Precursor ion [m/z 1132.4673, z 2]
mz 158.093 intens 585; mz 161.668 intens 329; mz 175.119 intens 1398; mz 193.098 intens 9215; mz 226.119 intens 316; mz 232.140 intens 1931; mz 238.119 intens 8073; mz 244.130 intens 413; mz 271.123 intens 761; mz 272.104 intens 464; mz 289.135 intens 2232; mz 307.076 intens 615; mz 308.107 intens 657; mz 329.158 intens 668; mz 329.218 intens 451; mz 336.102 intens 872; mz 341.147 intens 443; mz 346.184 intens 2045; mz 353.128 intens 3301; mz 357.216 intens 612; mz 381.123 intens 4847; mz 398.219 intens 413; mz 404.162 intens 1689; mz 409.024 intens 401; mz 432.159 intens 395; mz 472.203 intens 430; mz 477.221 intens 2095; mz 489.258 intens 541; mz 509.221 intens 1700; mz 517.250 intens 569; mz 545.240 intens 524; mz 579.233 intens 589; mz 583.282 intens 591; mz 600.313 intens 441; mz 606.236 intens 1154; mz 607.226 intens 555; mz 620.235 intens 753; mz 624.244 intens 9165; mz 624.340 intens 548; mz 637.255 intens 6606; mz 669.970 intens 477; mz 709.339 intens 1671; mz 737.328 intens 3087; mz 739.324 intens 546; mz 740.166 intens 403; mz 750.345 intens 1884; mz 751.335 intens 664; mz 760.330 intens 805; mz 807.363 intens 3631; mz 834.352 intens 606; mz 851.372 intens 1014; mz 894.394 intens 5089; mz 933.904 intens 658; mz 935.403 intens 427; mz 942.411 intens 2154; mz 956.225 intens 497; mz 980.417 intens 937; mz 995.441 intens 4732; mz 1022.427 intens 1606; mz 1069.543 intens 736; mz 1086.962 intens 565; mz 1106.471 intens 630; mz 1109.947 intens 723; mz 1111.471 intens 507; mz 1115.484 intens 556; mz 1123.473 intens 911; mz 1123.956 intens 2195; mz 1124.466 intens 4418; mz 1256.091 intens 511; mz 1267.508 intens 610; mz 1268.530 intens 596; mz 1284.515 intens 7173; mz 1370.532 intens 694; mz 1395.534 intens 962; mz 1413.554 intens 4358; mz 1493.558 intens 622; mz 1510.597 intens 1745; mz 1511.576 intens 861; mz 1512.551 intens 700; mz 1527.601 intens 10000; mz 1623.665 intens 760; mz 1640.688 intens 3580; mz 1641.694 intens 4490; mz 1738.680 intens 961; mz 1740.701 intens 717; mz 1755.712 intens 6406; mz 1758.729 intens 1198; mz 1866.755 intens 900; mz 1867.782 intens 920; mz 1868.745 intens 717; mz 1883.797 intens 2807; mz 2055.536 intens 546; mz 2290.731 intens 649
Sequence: [Carbamidomethyl]-YC[Carbamidomethyl]KDINEC[Carbamidomethyl]ETSGIC[Carbamidomethyl]MNGR
Conf.: 90%
PTMs: carbamidomethylation on the N-terminus, carbamidomethylation on C2, carbamidomethylation on C8 and carbamidomethylation on C14 | Monoisotopic mass: 2262.9126 Da | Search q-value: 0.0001 | Order not shown by the fragments: C8-E9
Ion assignments:
  175.119 y1
  232.140 y2
  346.184 y3
  477.221 y4
  637.255 y5
  750.345 y6
  807.363 y7
  894.394 y8
  995.441 y9
  1284.515 y11
  1413.554 y12
  1527.601 y13
  1640.688 y14
  1755.712 y15
  1883.797 y16
  942.411 y16++
  1022.427 y17++
  381.123 b2
  509.221 b3
  624.244 b4
  737.328 b5
  851.372 b6
  980.417 b7
  1370.532 b10
  158.093 y1-NH3
  329.158 y3-NH3
  620.235 y5-NH3
  1106.471 y10-H2O
  1395.534 y12-H2O
  1623.665 y14-NH3
  1738.680 y15-NH3
  1866.755 y16-NH3
  933.904 y16-NH3++
  606.236 b4-H2O
  607.226 b4-NH3
  834.352 b6-NH3
  193.098 a1
  353.128 a2
  709.339 a5
  1123.473 precursor-H2O++
  1123.956 precursor-NH3++
  244.130 internal KD
  289.135 internal C[Carbamidomethyl]K
  357.216 internal KDI
  404.162 internal C[Carbamidomethyl]KD
  472.203 internal DINE
  1124.466 precursor-NH3++ 13C
  1641.694 y14 13C

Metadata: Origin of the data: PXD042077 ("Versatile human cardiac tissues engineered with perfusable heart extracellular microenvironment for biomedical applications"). The sample was obtained from Sus scrofa domesticus. Sample details: material: decellularized heart extracellular matrix hydrogel. Proteins were subjected to digestion with trypsin. Run on Q Exactive HF, fragmented with HCD.